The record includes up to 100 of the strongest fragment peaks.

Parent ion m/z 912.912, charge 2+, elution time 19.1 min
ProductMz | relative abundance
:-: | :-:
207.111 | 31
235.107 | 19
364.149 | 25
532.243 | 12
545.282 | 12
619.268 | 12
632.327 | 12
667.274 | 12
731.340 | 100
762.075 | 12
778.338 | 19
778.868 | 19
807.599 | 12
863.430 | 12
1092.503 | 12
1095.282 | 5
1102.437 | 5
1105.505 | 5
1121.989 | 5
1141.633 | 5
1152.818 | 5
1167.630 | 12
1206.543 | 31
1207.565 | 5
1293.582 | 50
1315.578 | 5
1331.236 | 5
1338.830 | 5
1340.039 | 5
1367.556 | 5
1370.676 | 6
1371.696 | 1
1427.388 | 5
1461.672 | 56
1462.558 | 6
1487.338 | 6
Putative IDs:
  AYEPASNTETESSPDVK 90%
Share of listed intensity explained: 65% | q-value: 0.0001 | Measured neutral mass: 1823.809 Da | Residues whose order the peaks leave open: A1-Y2, P4-A5, T8-E11, P14-K17
Ions assigned: 207.111 is a2+; 235.107 is b2+; 364.149 is b3+; 532.243 is b5+; 619.268 is b6+; 632.327 is y6+; 731.340 is y14++; 1092.503 is y10+; 1206.543 is y11+; 1293.582 is y12+; 1367.556 is b13+; 1461.672 is y14+

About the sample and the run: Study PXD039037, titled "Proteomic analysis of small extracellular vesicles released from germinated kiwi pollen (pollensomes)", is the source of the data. The biological material was derived from Actinidia chinensis. EVs pelleted by ultracentrifugation (100000 g) from germination medium, lysed in RIPA, S-trap trypsin digestion, RP-HPLC (C18 microflow) on TripleTOF 6600+, data-dependent acquisition (Top 30). Conditions of this sample: material: extracellular vesicles from pollen; treatment: germinated pollen; medium: germination medium (10% sucrose, boric acid, calcium nitrate). Proteolysis was carried out with trypsin. The data come from TripleTOF 6600.